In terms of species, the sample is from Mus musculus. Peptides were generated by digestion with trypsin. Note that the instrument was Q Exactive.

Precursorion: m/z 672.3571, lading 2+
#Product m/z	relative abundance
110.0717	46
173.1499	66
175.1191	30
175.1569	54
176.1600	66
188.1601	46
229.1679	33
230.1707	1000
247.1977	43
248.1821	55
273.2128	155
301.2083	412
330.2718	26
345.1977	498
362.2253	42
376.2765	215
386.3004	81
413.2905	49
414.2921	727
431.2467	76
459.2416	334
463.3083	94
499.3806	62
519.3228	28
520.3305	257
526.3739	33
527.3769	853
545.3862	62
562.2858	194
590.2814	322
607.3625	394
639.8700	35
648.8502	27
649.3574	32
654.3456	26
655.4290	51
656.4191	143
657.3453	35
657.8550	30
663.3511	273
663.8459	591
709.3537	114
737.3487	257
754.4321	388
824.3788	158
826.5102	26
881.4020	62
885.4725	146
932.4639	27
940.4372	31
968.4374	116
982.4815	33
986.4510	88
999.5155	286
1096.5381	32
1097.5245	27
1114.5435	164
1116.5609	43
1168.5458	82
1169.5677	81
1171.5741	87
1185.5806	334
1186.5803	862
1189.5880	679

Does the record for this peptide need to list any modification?
Modified: yes (a TMT 6/10/11-plex tag on the N-terminus and a TMT 6/10/11-plex tag on K8).

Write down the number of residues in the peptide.
It has 8 residues.

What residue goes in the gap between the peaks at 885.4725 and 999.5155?
Measured gap 114.0430 versus residue mass 114.0429: a match to asparagine (N).

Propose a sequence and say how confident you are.
(+229.16)-DNMFSGSK(+229.16) (0.99)

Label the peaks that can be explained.
230.17 cleaved tag, 663.85 precursor-NH3 2+, 345.20 b1, 607.36 y4, 754.43 y5, 459.24 b2, 590.28 b3, 999.52 y7, 663.35 precursor-H2O 2+, 520.33 y3, 737.35 b4, 376.28 y1, 562.29 a3, 824.38 b5, 885.47 y6, 968.44 b7, 709.35 a4, 463.31 y2, 431.25 a2, 881.40 b6, 982.48 y7-NH3, 940.44 a7

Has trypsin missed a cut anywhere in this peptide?
No missed sites.

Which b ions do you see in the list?
b1, b2, b3, b4, b5, b6 and b7.

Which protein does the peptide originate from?
Glucose-6-phosphate isomerase (Gpi, P06745), residues 82 to 89; the same sequence is also encoded elsewhere (other genes: 1).

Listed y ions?
y1, y2, y3, y4, y5, y6 and y7.